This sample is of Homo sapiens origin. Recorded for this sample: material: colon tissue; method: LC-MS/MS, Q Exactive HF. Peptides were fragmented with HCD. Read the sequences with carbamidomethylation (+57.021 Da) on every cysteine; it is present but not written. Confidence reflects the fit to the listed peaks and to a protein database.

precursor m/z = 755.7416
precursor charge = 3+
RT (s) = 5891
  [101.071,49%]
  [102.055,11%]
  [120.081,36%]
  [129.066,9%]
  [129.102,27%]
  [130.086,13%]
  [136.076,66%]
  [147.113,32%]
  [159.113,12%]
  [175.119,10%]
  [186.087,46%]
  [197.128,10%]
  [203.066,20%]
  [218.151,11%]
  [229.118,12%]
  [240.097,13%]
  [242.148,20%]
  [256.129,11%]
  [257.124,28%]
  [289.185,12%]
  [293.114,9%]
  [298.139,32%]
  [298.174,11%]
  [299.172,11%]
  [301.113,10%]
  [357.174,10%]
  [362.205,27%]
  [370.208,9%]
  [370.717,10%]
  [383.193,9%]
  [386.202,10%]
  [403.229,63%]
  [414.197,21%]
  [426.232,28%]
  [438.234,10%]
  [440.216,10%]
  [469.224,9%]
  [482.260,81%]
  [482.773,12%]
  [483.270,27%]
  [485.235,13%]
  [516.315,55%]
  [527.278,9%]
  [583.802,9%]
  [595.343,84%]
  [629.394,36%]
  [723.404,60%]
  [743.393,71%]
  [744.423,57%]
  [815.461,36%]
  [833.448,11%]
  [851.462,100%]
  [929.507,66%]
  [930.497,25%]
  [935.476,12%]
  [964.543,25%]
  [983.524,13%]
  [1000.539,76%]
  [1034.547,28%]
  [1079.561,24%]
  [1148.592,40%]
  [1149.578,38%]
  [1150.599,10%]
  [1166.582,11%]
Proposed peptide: PPSTVLQQIDSVANADIINAAK
Probability: 0.99
Formula: C98H165N27O34; Monoisotopic mass: 2264.2012 Da; Error: +0.8 ppm; Explained intensity: 70%; Species: Homo sapiens; Residues the ladder does not order: P1-T4
Assignments:
- 101.071: imm(Q)
- 129.102: y1-H2O
- 130.086: y1-NH3
- 147.113: y1
- 186.087: int(AN)
- 203.066: int(DS)
- 218.151: y2
- 229.118: int(ID)
- 242.148: int(LQ)
- 257.124: int(QQ)
- 289.185: y3
- 299.172: int(INA)
- 301.113: int(NAD)
- 357.174: int(QID)
- 370.208: int(LQQ)
- 383.193: b4
- 386.202: y4-NH3
- 403.229: y4
- 414.197: int(NADI)
- 482.260: b5
- 485.235: int(QQID)
- 516.315: y5
- 595.343: b6
- 629.394: y6
- 723.404: b7
- 744.423: y7
- 815.461: y8
- 833.448: b8-H2O
- 851.462: b8
- 929.507: y9
- 964.543: b9
- 983.524: y10-NH3
- 1000.539: y10
- 1079.561: b10
- 1148.592: b11-H2O
- 1149.578: b11-NH3
- 1166.582: b11